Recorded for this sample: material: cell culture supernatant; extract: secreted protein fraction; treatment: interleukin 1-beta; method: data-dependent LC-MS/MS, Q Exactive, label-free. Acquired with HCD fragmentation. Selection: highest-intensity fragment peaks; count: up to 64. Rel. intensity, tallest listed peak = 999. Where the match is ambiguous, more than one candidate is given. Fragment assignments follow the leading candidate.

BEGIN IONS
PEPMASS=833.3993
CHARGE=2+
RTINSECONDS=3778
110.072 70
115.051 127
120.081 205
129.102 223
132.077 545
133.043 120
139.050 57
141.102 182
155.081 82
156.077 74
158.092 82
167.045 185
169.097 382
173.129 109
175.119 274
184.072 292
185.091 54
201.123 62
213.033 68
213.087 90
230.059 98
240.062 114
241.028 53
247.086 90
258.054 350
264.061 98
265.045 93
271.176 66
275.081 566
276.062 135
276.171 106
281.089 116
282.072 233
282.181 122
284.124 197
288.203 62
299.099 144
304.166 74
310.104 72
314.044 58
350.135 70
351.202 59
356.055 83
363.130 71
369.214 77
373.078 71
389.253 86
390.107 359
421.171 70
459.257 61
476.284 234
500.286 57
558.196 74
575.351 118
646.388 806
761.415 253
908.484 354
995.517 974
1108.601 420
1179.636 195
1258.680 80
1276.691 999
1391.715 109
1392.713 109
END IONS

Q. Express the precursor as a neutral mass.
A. From (m/z − 1.00728) × 2 we get 1664.784 Da.

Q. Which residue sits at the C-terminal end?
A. Arginine (R)

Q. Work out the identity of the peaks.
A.
mz,ion
175.119,y1+ +R
288.203,y2+ +L
389.253,y3+ +T
476.284,y4+ +S
575.351,y5+ +V
646.388,y6+ +A
761.415,y7+ +D
908.484,y8+ +F
995.517,y9+ +S
1108.601,y10+ +L
1179.636,y11+ +A
1276.691,y12+ +P
1391.715,y13+ +D
275.081,b2+ +NC[Carbamidomethyl]
390.107,b3+ +D
558.196,b5+ +PA
158.092,y1-NH3+
271.176,y2-NH3+
459.257,y4-NH3+
1258.680,y12-H2O+
258.054,b2-NH3+
373.078,b3-NH3+
247.086,a2+
141.102,internal-PA-CO
169.097,internal-PA
173.129,internal-LS-CO
185.091,internal-DP-CO
201.123,internal-LS
213.087,internal-DP
282.181,internal-PAL
284.124,internal-DPA
350.135,internal-SFD
369.214,internal-PALS
421.171,internal-SFDA
120.081,imm(F)
133.043,imm(C(cam))
1392.713,y13+ isotope

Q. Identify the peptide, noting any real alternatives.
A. NC[Carbamidomethyl]DPALSFDAVSTLR (99%)

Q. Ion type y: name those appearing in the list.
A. y1, y2, y3, y4, y5, y6, y7, y8, y9, y10, y11, y12 and y13.